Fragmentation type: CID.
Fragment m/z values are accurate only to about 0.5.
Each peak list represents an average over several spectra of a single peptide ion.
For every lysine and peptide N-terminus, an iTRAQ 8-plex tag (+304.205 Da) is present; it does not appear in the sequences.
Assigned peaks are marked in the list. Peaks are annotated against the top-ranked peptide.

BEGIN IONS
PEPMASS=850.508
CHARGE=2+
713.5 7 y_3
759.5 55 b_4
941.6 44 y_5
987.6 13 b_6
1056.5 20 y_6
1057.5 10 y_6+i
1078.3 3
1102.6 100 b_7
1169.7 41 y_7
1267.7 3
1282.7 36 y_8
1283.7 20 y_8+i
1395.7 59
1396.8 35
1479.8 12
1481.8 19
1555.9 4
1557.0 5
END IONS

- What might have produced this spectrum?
  LILDVEDFK, 0.99

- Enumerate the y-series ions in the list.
  y3, y5, y6, y7 and y8.

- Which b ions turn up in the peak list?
  b4, b6 and b7.

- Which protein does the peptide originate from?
  Biotin carboxylase, chloroplastic (CAC2, O04983), residues 496 to 504.